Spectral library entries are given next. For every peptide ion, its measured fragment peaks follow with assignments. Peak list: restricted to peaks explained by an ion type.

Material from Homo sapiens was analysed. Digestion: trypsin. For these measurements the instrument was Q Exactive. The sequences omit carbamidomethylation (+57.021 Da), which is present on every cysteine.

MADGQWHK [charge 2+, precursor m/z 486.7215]
147.112 13 y1
175.089 59 a2
203.084 19 b2
266.160 12 y2-H2O
284.171 29 y2
470.248 14 y3
655.329 60 y5
770.352 100 y6
841.390 94 y7
Match probability: 0.99

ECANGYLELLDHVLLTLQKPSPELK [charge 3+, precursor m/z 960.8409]
147.112 15 y1
260.196 17 y2
272.068 34 b2-H2O
290.080 27 b2
343.104 26 b3-H2O
486.291 13 y4
515.156 19 b5-NH3
670.377 72 y6
798.474 24 y7
1037.102 19 y18++
1140.667 24 y10
1253.748 23 y11
1366.822 16 y12
1831.053 23 y16
2186.275 100 y19
2591.427 85 y23
Match probability: 0.99